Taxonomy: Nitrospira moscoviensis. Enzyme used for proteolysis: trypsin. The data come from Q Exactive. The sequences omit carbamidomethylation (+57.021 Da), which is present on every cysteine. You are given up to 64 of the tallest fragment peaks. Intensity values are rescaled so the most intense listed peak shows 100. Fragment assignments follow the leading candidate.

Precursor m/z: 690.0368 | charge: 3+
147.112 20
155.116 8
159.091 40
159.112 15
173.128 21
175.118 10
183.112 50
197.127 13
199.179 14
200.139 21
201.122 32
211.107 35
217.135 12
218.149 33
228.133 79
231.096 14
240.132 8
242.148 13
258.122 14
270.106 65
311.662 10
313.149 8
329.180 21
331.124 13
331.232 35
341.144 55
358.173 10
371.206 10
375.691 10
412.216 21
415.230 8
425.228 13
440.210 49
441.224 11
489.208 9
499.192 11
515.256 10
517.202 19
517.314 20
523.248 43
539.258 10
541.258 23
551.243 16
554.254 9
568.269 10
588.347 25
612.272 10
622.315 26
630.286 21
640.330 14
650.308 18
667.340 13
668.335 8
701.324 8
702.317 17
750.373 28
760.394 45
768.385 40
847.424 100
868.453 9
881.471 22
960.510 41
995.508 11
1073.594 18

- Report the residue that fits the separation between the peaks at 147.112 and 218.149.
  With a residue mass of 71.037, alanine (A) matches the gap of 71.037.

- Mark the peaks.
  147.112: y1, 218.149: y2, 331.232: y3, 517.314: y4, 588.347: y5, 760.394: y7, 847.424: y8, 960.510: y9, 1073.594: y10, 228.133: b2, 568.269: b6, 667.340: b7, 768.385: b8, 995.508: b10, 201.122: y2-NH3, 211.107: b2-NH3, 551.243: b6-NH3, 650.308: b7-NH3, 750.373: b8-H2O, 200.139: a2, 242.148: int. QL, 258.122: int. AW, 270.106: int. PGD, 329.180: int. TVQ, 331.124: int. SGDA, 341.144: int. PGDA, 371.206: int. AWL, 440.210: int. PGDAV, 541.258: int. PGDAVT, 159.091: imm. W

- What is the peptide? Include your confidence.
  LNPGDAVTVQLLSGDAWLAK
Reliability: near certain, 99%